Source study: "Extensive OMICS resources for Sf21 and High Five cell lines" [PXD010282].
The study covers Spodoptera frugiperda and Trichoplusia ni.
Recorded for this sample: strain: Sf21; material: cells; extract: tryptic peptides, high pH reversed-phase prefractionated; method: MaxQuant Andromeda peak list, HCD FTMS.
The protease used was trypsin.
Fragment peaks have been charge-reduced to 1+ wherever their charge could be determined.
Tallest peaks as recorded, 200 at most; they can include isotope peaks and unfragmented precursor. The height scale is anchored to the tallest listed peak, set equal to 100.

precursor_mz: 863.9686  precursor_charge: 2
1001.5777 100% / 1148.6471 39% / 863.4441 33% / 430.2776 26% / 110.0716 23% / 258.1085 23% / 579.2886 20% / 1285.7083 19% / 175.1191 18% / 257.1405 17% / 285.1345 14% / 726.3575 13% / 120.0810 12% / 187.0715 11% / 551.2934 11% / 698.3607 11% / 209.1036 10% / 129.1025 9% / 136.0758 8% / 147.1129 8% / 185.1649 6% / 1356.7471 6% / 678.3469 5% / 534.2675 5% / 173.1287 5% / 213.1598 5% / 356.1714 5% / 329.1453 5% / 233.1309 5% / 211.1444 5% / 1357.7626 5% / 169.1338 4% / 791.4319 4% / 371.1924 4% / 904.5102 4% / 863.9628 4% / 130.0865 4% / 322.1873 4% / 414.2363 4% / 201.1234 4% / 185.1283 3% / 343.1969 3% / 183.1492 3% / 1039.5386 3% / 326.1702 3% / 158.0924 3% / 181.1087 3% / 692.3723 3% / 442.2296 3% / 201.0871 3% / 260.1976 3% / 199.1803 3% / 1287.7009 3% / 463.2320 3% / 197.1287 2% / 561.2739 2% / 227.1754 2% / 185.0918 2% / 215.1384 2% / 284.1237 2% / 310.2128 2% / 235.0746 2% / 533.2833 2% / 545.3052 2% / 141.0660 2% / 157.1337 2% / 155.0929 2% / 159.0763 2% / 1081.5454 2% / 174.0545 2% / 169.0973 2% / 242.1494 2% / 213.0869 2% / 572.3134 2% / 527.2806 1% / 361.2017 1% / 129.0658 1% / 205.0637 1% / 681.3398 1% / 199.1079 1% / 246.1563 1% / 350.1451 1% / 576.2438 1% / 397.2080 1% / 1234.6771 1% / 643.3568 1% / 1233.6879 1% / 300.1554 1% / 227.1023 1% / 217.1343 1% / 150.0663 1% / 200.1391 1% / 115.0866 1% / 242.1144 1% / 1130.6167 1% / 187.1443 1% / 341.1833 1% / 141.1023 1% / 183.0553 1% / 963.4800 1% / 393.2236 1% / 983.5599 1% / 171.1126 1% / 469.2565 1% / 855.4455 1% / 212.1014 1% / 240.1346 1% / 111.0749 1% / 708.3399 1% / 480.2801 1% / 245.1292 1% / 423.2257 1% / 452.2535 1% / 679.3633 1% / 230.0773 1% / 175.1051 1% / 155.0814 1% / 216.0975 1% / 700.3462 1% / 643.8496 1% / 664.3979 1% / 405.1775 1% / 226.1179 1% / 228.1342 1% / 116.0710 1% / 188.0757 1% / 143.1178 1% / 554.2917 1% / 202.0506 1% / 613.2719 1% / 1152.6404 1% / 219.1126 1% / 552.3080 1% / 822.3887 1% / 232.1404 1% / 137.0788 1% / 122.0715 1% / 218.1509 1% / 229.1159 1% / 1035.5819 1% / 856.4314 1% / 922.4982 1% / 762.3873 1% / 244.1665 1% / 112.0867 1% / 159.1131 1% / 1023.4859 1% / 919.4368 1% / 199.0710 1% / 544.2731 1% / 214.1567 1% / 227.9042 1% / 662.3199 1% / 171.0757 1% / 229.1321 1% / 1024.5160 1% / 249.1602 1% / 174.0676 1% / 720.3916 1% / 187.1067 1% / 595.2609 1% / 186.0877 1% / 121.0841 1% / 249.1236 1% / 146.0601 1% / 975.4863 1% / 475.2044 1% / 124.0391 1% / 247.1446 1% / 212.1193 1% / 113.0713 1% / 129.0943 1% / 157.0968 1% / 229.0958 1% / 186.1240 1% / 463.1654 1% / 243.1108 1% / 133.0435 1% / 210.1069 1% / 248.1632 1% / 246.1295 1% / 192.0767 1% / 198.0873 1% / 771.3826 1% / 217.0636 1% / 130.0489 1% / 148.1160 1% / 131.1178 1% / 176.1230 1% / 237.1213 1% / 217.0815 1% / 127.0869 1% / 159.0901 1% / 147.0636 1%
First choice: GEALAHFPLVFDALAR
Confidence: confident
Lower-ranked matches: nothing close
Molecular formula: C81H123N21O21
Bonds covered: 11 of 15
Order taken from the database: G1-E2, P8-V10, A13-L14
Assignments: {"1001.58": "y(9)", "1148.65": "y(10)", "430.28": "y(4)", "110.07": "immonium H", "258.11": "b(3)", "579.29": "b(6)", "1285.71": "y(11)", "175.12": "y(1)", "257.14": "HF-CO internal", "285.13": "HF internal", "726.36": "b(7)", "120.08": "immonium F", "187.07": "b(2)", "551.29": "a(6)", "698.36": "a(7)", "209.10": "AH internal", "185.16": "LV-CO internal", "1356.75": "y(12)", "213.16": "LV internal", "356.17": "AHF internal", "211.14": "PL internal", "371.19": "b(4)", "863.96": "precursor^2+", "322.19": "LAH internal", "414.24": "a(5)", "185.13": "AL internal", "343.20": "a(4)", "183.15": "PL-CO internal", "158.09": "y(1)-NH3", "181.11": "AH-CO internal", "692.37": "y(6)", "442.23": "b(5)", "201.09": "EA internal", "561.27": "b(6)-H2O", "310.21": "PLV internal", "545.31": "y(5)", "157.13": "AL-CO internal", "159.08": "a(2)", "246.16": "y(2)", "643.36": "y(11)^2+", "300.16": "DAL internal", "217.13": "FP-CO internal", "393.22": "ALAH internal", "983.56": "y(9)-H2O", "469.26": "LAHF internal", "111.07": "immonium H isotope", "708.34": "b(7)-H2O", "245.13": "FP internal", "188.08": "b(2) isotope", "112.09": "immonium R-NH3", "229.13": "y(2)-NH3", "121.08": "immonium F isotope", "247.14": "VF internal", "210.11": "AH internal isotope", "176.12": "y(1) isotope"}